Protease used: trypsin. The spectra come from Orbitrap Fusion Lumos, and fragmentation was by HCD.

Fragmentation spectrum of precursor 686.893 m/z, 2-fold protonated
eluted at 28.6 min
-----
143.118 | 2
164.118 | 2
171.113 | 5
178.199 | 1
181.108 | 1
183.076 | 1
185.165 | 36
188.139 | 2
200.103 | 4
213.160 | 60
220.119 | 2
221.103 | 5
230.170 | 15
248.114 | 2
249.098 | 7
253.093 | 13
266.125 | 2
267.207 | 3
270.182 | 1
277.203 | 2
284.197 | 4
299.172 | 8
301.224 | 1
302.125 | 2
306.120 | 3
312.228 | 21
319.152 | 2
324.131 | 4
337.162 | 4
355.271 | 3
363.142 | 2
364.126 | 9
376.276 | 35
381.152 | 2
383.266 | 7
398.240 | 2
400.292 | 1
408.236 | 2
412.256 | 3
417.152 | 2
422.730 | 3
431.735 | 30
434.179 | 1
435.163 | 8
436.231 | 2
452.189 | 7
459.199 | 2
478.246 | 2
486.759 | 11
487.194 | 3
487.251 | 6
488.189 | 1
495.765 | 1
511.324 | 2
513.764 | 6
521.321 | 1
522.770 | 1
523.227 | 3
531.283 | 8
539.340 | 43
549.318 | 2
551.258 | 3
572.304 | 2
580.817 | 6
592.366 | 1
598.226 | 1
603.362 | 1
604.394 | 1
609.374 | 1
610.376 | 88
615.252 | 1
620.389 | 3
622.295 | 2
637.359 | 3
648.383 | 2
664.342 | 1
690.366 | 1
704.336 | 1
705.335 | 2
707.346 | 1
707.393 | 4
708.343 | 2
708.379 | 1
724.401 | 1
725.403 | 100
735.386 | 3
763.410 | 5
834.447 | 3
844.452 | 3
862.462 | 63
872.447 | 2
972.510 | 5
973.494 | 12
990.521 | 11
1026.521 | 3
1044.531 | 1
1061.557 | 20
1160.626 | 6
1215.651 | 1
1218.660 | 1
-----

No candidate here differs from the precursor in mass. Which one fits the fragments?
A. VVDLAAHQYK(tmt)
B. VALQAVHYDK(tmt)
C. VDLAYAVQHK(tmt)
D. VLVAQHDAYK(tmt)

D, namely VLVAQHDAYK(tmt). Ion types: b and y; matched: 4 for A, 5 for B, 2 for C and 20 for D.

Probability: 99%
Assigned peaks: y1 = 376.276 | y2 = 539.340 | y3 = 610.376 | y4 = 725.403 | y5 = 862.462 | y5++ = 431.735 | y6 = 990.521 | y6++ = 495.765 | y7 = 1061.557 | y7++ = 531.283 | y8 = 1160.626 | y8++ = 580.817 | y9++ = 637.359 | b2 = 213.160 | b3 = 312.228 | b4 = 383.266 | b5 = 511.324 | b6 = 648.383 | b7 = 763.410 | b8 = 834.447 | y3-H2O = 592.366 | y4-H2O = 707.393 | y4-NH3 = 708.379 | y5-H2O = 844.452 | y5-H2O++ = 422.730 | y6-H2O = 972.510 | y6-NH3 = 973.494 | y6-H2O++ = 486.759 | y6-NH3++ = 487.251 | y7-NH3 = 1044.531 | y7-NH3++ = 522.770 | y8-NH3++ = 572.304 | a2 = 185.165 | a4 = 355.271 | a6 = 620.389 | int VA-CO = 143.118 | int VA = 171.113 | int AQ = 200.103 | int HD = 253.093 | int QH = 266.125 | int LVA = 284.197 | int VAQ = 299.172 | int HDA = 324.131 | int AQH = 337.162 | int QHD = 381.152 | int LVAQ = 412.256 | int VAQH = 436.231 | int AQHD = 452.189 | int HDAY = 487.194 | tag ion = 230.170